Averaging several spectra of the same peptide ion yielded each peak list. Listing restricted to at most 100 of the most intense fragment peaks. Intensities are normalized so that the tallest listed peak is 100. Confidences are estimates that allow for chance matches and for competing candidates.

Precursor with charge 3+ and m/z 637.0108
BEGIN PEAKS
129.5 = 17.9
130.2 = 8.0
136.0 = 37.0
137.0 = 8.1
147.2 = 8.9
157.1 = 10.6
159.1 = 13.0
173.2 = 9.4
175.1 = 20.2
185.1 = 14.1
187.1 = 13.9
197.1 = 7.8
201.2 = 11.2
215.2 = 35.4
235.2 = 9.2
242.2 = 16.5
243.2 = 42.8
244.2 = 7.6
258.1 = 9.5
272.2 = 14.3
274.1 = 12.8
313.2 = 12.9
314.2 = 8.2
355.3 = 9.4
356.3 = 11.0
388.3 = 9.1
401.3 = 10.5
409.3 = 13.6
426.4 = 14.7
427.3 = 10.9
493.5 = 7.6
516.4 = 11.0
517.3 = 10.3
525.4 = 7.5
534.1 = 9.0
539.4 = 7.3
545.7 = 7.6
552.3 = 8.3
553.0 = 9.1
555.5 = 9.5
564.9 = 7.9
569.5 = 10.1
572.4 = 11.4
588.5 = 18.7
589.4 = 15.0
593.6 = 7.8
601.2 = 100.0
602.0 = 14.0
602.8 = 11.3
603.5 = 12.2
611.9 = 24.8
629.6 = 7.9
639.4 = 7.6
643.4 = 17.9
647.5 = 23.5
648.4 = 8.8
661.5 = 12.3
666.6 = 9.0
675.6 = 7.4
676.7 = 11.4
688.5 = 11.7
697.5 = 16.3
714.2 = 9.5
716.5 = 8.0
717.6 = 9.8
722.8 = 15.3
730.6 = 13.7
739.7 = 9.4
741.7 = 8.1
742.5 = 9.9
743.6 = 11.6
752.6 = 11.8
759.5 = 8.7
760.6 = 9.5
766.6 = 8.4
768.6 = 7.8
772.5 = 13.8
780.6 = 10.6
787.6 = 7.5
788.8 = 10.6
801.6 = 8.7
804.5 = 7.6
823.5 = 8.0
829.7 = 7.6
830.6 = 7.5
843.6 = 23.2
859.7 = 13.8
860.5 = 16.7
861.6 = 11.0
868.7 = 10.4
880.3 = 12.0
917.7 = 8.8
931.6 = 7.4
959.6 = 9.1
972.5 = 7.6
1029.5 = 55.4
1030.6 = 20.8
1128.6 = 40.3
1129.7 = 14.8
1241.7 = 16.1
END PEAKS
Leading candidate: IEIAIQIVGEAEAYHPR (very high, 99%)
PTMs: none; Chemical formula: C86H137N23O26; Calculated monoisotopic mass: 1908.0105 Da; Bond coverage: 13 of 16; Stretches of unproven order: I1-E2, A4-Q6
Fragment annotation:
* 175.1 = y1 +R
* 272.2 = y2 +P
* 409.3 = y3 +H
* 572.4 = y4 +Y
* 643.4 = y5 +A
* 772.5 = y6 +E
* 843.6 = y7 +A
* 972.5 = y8 +E
* 1029.5 = y9 +G
* 1128.6 = y10 +V
* 564.9 = y10 2+
* 1241.7 = y11 +I
* 243.2 = b2 +IE
* 356.3 = b3 +I
* 534.1 = b10 2+
* 569.5 = b11 2+ +A
* 768.6 = y14-H2O 2+
* 215.2 = a2
* 136.0 = imm. Y
* 1030.6 = y9 13C
* 1129.7 = y10 13C

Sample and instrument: The sample analysed here came from Zea mays. Tandem mass spectra were obtained by HCD. Fragment tolerance: 0.5 m/z.